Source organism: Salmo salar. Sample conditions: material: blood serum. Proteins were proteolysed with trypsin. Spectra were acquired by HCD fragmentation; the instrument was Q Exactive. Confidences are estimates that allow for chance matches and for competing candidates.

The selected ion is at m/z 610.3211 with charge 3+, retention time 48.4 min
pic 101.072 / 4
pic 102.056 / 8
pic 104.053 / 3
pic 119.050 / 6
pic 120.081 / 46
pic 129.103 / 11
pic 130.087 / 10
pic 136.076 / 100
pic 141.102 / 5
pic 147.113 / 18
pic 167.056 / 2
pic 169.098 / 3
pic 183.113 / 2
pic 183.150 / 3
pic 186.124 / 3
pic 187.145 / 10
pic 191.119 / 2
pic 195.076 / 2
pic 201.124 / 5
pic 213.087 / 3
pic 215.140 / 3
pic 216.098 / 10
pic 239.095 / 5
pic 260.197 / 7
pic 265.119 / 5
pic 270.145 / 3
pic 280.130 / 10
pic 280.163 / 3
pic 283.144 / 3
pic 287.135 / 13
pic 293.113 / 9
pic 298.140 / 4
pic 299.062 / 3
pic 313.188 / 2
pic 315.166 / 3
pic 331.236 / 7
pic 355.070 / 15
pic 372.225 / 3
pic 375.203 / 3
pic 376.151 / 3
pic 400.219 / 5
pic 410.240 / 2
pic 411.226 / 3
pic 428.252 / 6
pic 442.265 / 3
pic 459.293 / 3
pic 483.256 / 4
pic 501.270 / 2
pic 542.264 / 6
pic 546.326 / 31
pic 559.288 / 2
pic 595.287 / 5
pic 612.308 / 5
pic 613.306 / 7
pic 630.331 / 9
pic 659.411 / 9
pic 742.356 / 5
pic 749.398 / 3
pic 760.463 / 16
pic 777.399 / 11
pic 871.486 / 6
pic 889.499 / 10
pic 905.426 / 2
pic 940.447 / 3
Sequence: EK(cam)LMAFYETISQAIK
Estimated probability: 40%
Other candidates: (cam)-EKLMAFYETISQAIK (confidence 35%)
Same sequence; the site is what is uncertain.
Peak annotations (first sequence): 101.07 is Imm-Q; 102.06 is a1; 104.05 is Imm-M; 120.08 is Imm-F; 129.10 is y1-H2O; 130.09 is y1-NH3; 136.08 is Imm-Y; 147.11 is y1; 183.11 is int(IS-H2O); 187.15 is int(TI-CO); 201.12 is int(IS); 215.14 is int(TI); 216.10 is int(SQ); 260.20 is y2; 265.12 is int(YE-CO); 287.14 is int(SQA); 293.11 is int(YE); 298.14 is b2-NH3; 313.19 is int(QAI); 315.17 is b2; 331.24 is y3; 372.23 is y7-NH3^2; 400.22 is int(ISQA); 410.24 is b3-H2O; 411.23 is b3-NH3; 428.25 is b3; 442.27 is y4-NH3; 459.29 is y4; 542.26 is b4-NH3; 546.33 is y5; 559.29 is b4; 613.31 is b5-NH3; 630.33 is b5; 659.41 is y6; 749.40 is y13-NH3^2; 760.46 is y7; 777.40 is b6; 871.49 is y8-H2O; 889.50 is y8